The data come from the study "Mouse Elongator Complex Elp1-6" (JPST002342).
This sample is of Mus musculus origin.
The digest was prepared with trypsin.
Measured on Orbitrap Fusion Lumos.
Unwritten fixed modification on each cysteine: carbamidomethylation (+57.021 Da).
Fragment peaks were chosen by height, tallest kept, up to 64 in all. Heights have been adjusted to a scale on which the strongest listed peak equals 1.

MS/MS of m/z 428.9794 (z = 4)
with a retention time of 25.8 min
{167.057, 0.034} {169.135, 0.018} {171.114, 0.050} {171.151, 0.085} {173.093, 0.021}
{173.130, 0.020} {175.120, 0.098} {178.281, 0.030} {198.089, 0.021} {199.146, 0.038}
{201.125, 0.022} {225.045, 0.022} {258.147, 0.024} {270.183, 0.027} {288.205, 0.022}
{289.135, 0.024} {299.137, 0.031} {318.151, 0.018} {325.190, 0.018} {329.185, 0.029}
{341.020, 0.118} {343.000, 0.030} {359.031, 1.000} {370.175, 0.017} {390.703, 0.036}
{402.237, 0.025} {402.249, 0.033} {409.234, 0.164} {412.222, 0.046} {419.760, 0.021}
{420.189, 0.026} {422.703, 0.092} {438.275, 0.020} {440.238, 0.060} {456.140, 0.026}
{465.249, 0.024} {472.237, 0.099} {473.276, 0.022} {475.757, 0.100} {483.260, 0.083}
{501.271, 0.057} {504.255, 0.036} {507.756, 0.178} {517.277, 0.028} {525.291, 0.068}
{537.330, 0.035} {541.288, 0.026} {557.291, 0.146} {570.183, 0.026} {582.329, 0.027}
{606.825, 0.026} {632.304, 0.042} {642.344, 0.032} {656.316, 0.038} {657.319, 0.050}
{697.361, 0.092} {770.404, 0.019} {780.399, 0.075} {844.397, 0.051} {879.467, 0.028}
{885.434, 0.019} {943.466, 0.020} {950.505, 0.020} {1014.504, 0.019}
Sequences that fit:
1. TASGIAVVAVM[Oxidation]CKPHR (99%)
PTMs: oxidation on M11
Formula: C72H125N23O21S2
Mass error: +1.3 ppm
Explained intensity: 47%
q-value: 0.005
Source protein: Elongator complex protein 3 (Elp3, Q9CZX0)
Position in protein: 83-98
Order taken from the database: T1-A2, S3-I5, P14-H15
Interpreted peaks: {"b2": 173.093, "y1": 175.120, "int(SGI)": 258.147, "int(AVV)": 270.183, "b4-H2O": 299.137, "int(AVM[Oxidation])": 318.151, "int(ASGI)": 329.185, "y6-CH4SO 2+": 390.703, "y3": 409.234, "b5-H2O": 412.222, "y6 2+": 422.703, "y7-CH4SO 2+": 440.238, "y7 2+": 472.237, "a6": 473.276, "y8-CH4SO 2+": 475.757, "b6-H2O": 483.260, "b6": 501.271, "y8 2+": 507.756, "y9-CH4SO 2+": 525.291, "y4": 537.330, "y9 2+": 557.291, "b7-H2O": 582.329, "y10 2+": 606.825, "y11 2+": 642.344, "y5": 697.361, "y6-CH4SO": 780.399, "y6": 844.397, "y7-CH4SO": 879.467, "y7": 943.466, "y8-CH4SO": 950.505, "y8": 1014.504}